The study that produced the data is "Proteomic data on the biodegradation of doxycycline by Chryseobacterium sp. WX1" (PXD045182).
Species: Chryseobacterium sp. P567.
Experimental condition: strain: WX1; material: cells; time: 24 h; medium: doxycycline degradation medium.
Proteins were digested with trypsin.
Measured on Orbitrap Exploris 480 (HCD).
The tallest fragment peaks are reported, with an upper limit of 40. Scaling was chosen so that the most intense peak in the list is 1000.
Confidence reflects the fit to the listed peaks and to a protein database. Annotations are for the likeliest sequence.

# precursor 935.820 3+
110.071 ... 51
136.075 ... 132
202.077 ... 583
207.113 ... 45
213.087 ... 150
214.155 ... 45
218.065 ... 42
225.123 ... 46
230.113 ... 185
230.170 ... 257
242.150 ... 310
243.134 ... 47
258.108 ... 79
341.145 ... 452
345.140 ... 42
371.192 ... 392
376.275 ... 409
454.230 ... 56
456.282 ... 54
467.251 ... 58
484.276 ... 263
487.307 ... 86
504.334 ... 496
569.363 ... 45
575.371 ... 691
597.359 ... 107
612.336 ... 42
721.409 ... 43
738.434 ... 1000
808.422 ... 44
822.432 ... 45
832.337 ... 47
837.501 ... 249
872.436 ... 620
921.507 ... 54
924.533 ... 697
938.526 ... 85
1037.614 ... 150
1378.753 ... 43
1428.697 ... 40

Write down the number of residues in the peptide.
23 residues long.

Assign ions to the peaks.
376.28 = y1, 504.33 = y2, 575.37 = y3, 738.43 = y4, 837.50 = y5, 924.53 = y6, 1037.61 = y7, 242.15 = b2, 371.19 = b3, 484.28 = b4, 597.36 = b5, 938.53 = b8, 1428.70 = b13, 487.31 = y2-NH3, 721.41 = y4-NH3, 225.12 = b2-NH3, 467.25 = b4-NH3, 822.43 = b7-NH3, 921.51 = b8-NH3, 214.16 = a2, 456.28 = a4, 569.36 = a5, 213.09 = internal DP, 230.11 = internal QE-CO, 243.13 = internal EL, 258.11 = internal QE, 341.15 = internal PDQ, 454.23 = internal PDQI, 136.08 = imm(Y), 230.17 = cleaved tag

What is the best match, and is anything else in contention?
LQELIQNVNSSSDPDQISVYAQK[+229.1629] (prob. 99%)

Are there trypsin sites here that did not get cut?
There are none.

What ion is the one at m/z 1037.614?
The ion y7 gives the peak at m/z 1037.614; it corresponds to the last 7 residues (ISVYAQK), charge 1+.

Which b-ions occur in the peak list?
b2, b3, b4, b5, b8 and b13.

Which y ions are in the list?
y1, y2, y3, y4, y5, y6 and y7.